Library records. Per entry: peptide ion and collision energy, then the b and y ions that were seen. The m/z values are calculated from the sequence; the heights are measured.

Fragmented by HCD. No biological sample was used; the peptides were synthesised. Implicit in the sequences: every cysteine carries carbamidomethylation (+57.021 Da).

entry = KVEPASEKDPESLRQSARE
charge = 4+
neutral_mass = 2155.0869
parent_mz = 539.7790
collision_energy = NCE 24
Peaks
- 472.579  12 <y12^3+>
- 492.753  50 <b9^2+>
- 586.805  100 <y10^2+>
- 600.634  50 <y16^3+>
- 643.648  38 <y17^3+>
- 644.318  38 <y11^2+>
- 676.671  62 <y18^3+>

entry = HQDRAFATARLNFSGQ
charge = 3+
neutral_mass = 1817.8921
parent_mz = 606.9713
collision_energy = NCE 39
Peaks
- 147.076  100 <y1>
- 204.098  52 <y2>
- 266.125  32 <b2>
- 269.130  20 <b4^2+>
- 291.130  7 <y3>
- 304.649  7 <b5^2+>
- 378.183  16 <b6^2+>
- 381.152  10 <b3>
- 413.701  13 <b7^2+>
- 464.225  12 <b8^2+>
- 499.744  7 <b9^2+>
- 537.253  7 <b4>
- 577.794  23 <b10^2+>
- 608.290  6 <b5>
- 634.336  4 <b11^2+>
- 665.325  4 <y6>
- 691.358  54 <b12^2+>
- 719.881  14 <y13^2+>
- 755.358  9 <b6>
- 764.892  12 <b13^2+>
- 777.395  28 <y14^2+>
- 808.408  12 <b14^2+>
- 821.426  3 <y7>
- 826.395  6 <b7>
- 836.919  13 <b15^2+>
- 841.424  32 <y15^2+>
- 892.464  6 <y8>
- 927.443  3 <b8>
- 993.511  9 <y9>
- 998.480  4 <b9>
- 1064.548  9 <y10>
- 1211.617  6 <y11>
- 1282.654  4 <y12>

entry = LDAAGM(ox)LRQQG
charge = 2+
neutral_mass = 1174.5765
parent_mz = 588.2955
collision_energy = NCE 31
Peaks
- 204.098  6 <y2>
- 229.118  90 <b2>
- 300.155  84 <b3>
- 371.193  20 <b4>
- 428.214  15 <b5>
- 438.721  10 <y8^2+>
- 474.240  20 <y9^2+>
- 488.258  29 <y4>
- 601.342  22 <y5>
- 748.377  17 <y6>
- 805.398  100 <y7>
- 844.435  11 <b8>
- 876.436  49 <y8>
- 947.473  31 <y9>
- 1062.500  27 <y10>

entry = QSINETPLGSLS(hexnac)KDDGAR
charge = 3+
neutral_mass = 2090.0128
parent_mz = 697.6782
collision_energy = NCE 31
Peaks
- 175.119  23 <y1>
- 216.098  65 <b2>
- 303.178  100 <y3>
- 329.182  34 <b3>
- 418.204  54 <y4>
- 443.225  7 <b4>
- 533.231  42 <y5>
- 572.267  5 <b5>
- 661.326  26 <y6>
- 673.315  13 <b6>
- 709.860  63 <y12^2+>
- 760.384  39 <y13^2+>
- 824.905  12 <y14^2+>
- 837.415  79 <b14^2+>
- 881.926  41 <y15^2+>
- 938.468  18 <y16^2+>
- 951.438  7 <y7>
- 1208.575  14 <y10>
- 1418.712  13 <y12>

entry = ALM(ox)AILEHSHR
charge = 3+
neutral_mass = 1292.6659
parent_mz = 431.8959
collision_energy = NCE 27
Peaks
- 175.119  11 <y1>
- 185.128  28 <b2>
- 268.638  8 <y4^2+>
- 312.178  5 <y2>
- 332.164  23 <b3>
- 333.159  7 <y5^2+>
- 389.701  20 <y6^2+>
- 399.210  16 <y3>
- 403.201  2 <b4>
- 446.243  19 <y7^2+>
- 481.762  56 <y8^2+>
- 536.269  20 <y4>
- 555.280  100 <y9^2+>
- 611.822  5 <y10^2+>
- 665.311  18 <y5>
- 778.395  25 <y6>
- 891.480  7 <y7>
- 962.517  3 <y8>

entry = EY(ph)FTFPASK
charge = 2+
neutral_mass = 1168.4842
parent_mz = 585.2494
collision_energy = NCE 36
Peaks
- 147.113  9 <y1>
- 234.145  38 <y2>
- 305.182  16 <y3>
- 373.080  9 <b2>
- 402.235  100 <y4>
- 520.148  3 <b3>
- 549.303  17 <y5>
- 621.196  2 <b4>
- 650.351  12 <y6>
- 797.419  8 <y7>
- 1040.449  1 <y8>

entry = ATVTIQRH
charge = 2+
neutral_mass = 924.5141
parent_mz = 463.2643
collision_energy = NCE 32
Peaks
- 156.077  13 <y1>
- 173.092  19 <b2>
- 277.164  4 <y4^2+>
- 312.178  6 <y2>
- 327.688  16 <y5^2+>
- 373.208  5 <b4>
- 377.222  13 <y6^2+>
- 427.746  5 <y7^2+>
- 440.236  31 <y3>
- 553.320  37 <y4>
- 654.368  100 <y5>
- 753.437  38 <y6>
- 770.452  4 <b7>
- 854.484  3 <y7>

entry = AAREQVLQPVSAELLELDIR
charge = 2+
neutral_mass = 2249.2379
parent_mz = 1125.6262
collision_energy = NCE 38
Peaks
- 175.119  23 <y1>
- 288.203  100 <y2>
- 299.183  5 <b3>
- 403.230  2 <y3>
- 428.225  6 <b4>
- 516.314  6 <y4>
- 556.284  3 <b5>
- 590.328  2 <b11^2+>
- 645.357  2 <y5>
- 655.352  3 <b6>
- 768.436  5 <b7>
- 871.525  5 <y7>
- 896.495  18 <b8>
- 1092.616  3 <b10>
- 1158.636  3 <y10>
- 1179.648  3 <b11>
- 1354.758  14 <y12>
- 1379.728  5 <b13>
- 1595.900  2 <y14>
- 1734.938  2 <b16>
- 1963.049  5 <b18>

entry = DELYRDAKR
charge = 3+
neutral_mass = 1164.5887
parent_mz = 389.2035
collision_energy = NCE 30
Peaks
- 175.119  17 <y1>
- 187.629  18 <y3^2+>
- 245.077  15 <b2>
- 303.214  5 <y2>
- 323.193  6 <y5^2+>
- 374.251  6 <y3>
- 404.725  47 <y6^2+>
- 461.267  100 <y7^2+>
- 489.278  5 <y4>
- 525.788  15 <y8^2+>
- 677.325  2 <b5>
- 792.352  3 <b6>

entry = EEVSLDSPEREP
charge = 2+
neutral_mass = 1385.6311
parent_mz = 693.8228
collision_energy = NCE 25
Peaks
- 116.071  23 <y1>
- 245.113  3 <y2>
- 259.092  71 <b2>
- 358.161  29 <b3>
- 401.214  10 <y3>
- 445.193  13 <b4>
- 471.730  4 <y8^2+>
- 515.246  6 <y9^2+>
- 558.277  7 <b5>
- 564.780  13 <y10^2+>
- 571.770  2 <b10^2+>
- 627.310  69 <y5>
- 629.302  2 <y11^2+>
- 636.291  10 <b11^2+>
- 673.304  10 <b6>
- 714.342  69 <y6>
- 760.336  6 <b7>
- 829.369  100 <y7>
- 942.453  32 <y8>
- 1029.485  77 <y9>
- 1128.553  22 <y10>
- 1142.532  6 <b10>
- 1271.575  11 <b11>

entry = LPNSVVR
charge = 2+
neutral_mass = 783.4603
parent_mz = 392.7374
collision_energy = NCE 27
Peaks
- 175.119  4 <y1>
- 211.144  4 <b2>
- 274.187  3 <y2>
- 336.195  100 <y6^2+>
- 373.256  3 <y3>
- 460.288  16 <y4>
- 574.331  41 <y5>
- 671.383  30 <y6>

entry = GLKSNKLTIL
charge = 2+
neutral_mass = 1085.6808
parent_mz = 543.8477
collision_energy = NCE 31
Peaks
- 132.102  50 <y1>
- 171.113  91 <b2>
- 245.186  68 <y2>
- 371.235  45 <b7^2+>
- 386.240  16 <b4>
- 421.758  76 <b8^2+>
- 458.795  100 <y8^2+>
- 478.300  50 <b9^2+>
- 500.283  15 <b5>
- 515.337  16 <y9^2+>
- 628.378  38 <b6>
- 741.462  70 <b7>
- 788.488  78 <y7>
- 842.509  77 <b8>
- 916.583  54 <y8>
- 955.594  23 <b9>

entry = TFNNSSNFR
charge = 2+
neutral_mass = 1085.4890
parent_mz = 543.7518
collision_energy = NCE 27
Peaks
- 175.119  5 <y1>
- 249.123  33 <b2>
- 322.187  5 <y2>
- 363.166  3 <b3>
- 419.694  6 <y7^2+>
- 436.230  5 <y3>
- 477.209  2 <b4>
- 493.228  6 <y8^2+>
- 523.262  16 <y4>
- 564.241  1 <b5>
- 610.294  24 <y5>
- 724.337  28 <y6>
- 838.380  100 <y7>
- 985.449  3 <y8>

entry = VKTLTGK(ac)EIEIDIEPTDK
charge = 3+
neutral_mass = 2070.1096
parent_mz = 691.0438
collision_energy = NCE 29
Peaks
- 147.113  18 <y1>
- 228.171  8 <b2>
- 262.140  6 <y2>
- 385.742  6 <b7^2+>
- 442.302  6 <b4>
- 450.263  24 <b8^2+>
- 460.240  85 <y4>
- 465.743  5 <y8^2+>
- 543.350  5 <b5>
- 571.327  6 <b10^2+>
- 589.283  33 <y5>
- 685.382  22 <b12^2+>
- 702.367  38 <y6>
- 770.477  20 <b7>
- 817.394  100 <y7>
- 899.520  65 <b8>
- 930.478  73 <y8>
- 1012.604  31 <b9>
- 1059.520  53 <y9>
- 1141.646  32 <b10>
- 1172.604  6 <y10>
- 1301.647  6 <y11>